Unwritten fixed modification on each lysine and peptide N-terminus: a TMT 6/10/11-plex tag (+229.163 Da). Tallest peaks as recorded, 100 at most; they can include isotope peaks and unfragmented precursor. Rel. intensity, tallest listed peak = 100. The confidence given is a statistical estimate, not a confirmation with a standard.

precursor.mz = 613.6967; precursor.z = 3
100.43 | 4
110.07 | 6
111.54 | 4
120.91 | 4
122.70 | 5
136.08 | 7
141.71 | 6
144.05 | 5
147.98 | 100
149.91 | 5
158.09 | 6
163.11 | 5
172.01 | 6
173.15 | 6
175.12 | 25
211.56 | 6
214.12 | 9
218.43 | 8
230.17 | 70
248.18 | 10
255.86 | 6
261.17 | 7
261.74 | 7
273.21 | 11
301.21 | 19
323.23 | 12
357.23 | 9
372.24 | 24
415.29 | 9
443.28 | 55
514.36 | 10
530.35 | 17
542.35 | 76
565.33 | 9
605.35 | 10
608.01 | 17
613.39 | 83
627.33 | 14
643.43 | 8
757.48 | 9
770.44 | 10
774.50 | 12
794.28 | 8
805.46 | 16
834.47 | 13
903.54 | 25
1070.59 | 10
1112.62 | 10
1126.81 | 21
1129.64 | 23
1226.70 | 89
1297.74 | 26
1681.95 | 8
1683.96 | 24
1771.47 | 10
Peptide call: AAAVAPPEEELKR
Confidence: almost certain
Could also be: n/a
Modified residues: only the fixed ones; Monoisotopic mass: 1838.0667 Da; Error: +0.8 ppm; Share of listed intensity explained: 51%; Bonds covered: 10 of 12; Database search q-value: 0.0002; Neutral mass: 1838.068 Da; Residues whose order the peaks leave open: P7-E8, L11-K12
Matched peaks: y1 at 175.12, y3^2+ at 323.23, y4 at 774.50, y5 at 903.54, y7 at 1129.64, y7^2+ at 565.33, y8 at 1226.70, y9 at 1297.74, b1 at 301.21, b2 at 372.24, b3 at 443.28, b4 at 542.35, y1-17 at 158.09, y4-17 at 757.48, y7-17 at 1112.62, a1 at 273.21, a3 at 415.29, a4 at 514.36, cleaved tag at 230.17

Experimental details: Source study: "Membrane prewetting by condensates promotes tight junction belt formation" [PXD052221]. Sampled organism(s): Canis lupus familiaris. For digestion, trypsin was used. Instrument for these spectra: Orbitrap Fusion Lumos.